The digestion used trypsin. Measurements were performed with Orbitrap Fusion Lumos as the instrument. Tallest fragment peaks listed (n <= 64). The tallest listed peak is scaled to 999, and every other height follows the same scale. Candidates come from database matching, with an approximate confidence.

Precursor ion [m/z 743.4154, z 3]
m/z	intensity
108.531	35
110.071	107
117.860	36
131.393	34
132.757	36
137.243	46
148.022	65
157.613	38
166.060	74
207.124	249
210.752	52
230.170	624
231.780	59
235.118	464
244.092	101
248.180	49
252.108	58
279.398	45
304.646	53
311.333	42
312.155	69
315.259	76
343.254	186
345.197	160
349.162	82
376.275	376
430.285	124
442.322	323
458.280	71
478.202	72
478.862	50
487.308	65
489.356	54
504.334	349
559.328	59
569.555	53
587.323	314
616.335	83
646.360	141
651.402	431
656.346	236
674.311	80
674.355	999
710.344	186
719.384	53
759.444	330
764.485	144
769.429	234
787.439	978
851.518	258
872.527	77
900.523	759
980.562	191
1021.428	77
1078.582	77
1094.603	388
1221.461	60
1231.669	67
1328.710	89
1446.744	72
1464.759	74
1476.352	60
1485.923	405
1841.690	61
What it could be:
#1 [+229.1629]-DIESLLPHNESLFQK[+229.1629] (confidence 0.99)
Modified residues: a TMT 6/10/11-plex tag on the N-terminus and a TMT 6/10/11-plex tag on K15 | Calculated mass: 2227.2254 Da | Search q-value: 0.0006 | Precursor neutral mass: 2227.224 Da
Fragment matches:
| m/z | ion |
|---|---|
| 674.355 | b4 |
| 787.439 | b5 |
| 900.523 | b6 |
| 230.170 | whole tag |
| 235.118 | internal-PH |
| 651.402 | y3 |
| 1094.603 | y7 |
| 376.275 | y1 |
| 504.334 | y2 |
| 759.444 | a5 |
| 587.323 | b3 |
| 851.518 | y5 |
| 207.124 | internal-PH-CO |
| 656.346 | b4-H2O |
| 769.429 | b5-H2O |
| 980.562 | y6 |
| 345.197 | b1 |
| 764.485 | y4 |
| 646.360 | a4 |
| 430.285 | a2 |
| 110.071 | imm(H) |
| 244.092 | internal-NE |
| 1328.710 | y9 |
| 616.335 | y8++ |
| 349.162 | internal-PHN |
| 872.527 | a6 |
| 1464.759 | b11 |
| 478.202 | internal-PHNE |
| 1446.744 | b11-H2O |
| 458.280 | b2 |
| 1231.669 | y8 |
| 487.308 | y2-NH3 |
| 559.328 | a3 |
| 252.108 | internal-HN |